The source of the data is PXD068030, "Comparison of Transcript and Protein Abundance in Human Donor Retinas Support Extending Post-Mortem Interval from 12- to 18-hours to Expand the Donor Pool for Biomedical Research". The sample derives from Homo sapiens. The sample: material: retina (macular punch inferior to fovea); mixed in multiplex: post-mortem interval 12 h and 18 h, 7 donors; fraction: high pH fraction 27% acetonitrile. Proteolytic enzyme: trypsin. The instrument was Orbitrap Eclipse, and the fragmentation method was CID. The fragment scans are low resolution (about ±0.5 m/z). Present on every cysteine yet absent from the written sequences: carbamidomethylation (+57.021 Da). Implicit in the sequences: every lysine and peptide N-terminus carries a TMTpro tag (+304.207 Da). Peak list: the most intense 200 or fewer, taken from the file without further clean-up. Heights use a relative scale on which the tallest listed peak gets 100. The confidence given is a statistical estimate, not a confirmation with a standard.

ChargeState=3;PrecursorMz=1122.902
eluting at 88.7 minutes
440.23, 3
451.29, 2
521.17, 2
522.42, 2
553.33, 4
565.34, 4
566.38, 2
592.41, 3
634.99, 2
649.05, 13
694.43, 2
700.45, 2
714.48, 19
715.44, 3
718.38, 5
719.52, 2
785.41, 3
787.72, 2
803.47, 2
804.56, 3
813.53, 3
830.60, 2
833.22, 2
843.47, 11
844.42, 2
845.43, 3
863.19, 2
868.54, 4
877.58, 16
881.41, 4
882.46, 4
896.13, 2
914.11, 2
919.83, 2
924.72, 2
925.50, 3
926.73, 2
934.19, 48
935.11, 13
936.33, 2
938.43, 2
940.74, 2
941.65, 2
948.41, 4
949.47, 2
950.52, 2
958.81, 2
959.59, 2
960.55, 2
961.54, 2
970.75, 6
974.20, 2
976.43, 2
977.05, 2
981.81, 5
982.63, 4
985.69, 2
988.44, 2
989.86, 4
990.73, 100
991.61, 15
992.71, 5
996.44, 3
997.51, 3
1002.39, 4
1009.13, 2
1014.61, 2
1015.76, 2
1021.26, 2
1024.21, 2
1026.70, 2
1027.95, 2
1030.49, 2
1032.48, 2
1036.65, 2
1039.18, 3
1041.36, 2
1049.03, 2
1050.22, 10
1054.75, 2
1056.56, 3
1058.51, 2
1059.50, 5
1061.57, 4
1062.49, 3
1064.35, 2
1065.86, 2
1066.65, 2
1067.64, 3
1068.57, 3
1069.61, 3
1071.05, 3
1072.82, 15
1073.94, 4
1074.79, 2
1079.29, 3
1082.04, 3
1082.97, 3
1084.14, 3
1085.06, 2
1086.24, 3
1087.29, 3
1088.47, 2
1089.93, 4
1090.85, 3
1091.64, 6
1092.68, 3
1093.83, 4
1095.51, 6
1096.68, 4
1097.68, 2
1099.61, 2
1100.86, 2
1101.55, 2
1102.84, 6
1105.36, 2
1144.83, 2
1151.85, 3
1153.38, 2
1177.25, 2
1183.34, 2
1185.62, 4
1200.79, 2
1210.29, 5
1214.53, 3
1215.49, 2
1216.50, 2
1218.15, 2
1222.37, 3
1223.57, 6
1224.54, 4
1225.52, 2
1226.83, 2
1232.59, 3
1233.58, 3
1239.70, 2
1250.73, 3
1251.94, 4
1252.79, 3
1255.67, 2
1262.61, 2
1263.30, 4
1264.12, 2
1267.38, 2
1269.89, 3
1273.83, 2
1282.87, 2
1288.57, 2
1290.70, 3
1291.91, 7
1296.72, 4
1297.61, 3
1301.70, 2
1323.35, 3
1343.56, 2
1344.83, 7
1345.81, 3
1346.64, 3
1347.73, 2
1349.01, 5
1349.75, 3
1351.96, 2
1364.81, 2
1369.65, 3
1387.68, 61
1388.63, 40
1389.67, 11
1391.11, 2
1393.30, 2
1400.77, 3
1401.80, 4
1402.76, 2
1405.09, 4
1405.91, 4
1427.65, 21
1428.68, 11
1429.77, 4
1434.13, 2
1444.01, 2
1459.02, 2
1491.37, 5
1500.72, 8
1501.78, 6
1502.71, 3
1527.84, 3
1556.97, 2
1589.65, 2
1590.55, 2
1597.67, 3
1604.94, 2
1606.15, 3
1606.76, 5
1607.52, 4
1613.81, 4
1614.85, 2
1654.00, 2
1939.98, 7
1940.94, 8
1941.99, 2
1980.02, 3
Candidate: GQSHEPENLMPTQIIPGTALYNIGDMVH
Probability: 99%
Modifications: only the fixed ones
Cleavages seen: 11 of 27
Protein: Lysine-specific demethylase 3B (KDM3B, Q7LBC6)
Protein's organism: Homo sapiens
Cleavage: one end was not made by the enzyme
Fragment annotation: y7 785.41, y8 948.41, y9 1061.57, y12 1290.70, y13 1387.68, y14 1500.72, y15 1613.81, y18 1939.98, b5 843.47, b7 1069.61, b9 1296.72, b9²⁺ 649.05, b10 1427.65, b13²⁺ 877.58, b14²⁺ 934.19, b15 1980.02, b15²⁺ 990.73, y13-H2O 1369.65, b4 or b10²⁺ 714.48, b5 13C 844.42, y8 13C 949.47, b9 13C 1297.61, y13 13C 1388.63, b10 13C 1428.68, y14 13C 1501.78, y15 13C 1614.85, y18 13C 1940.94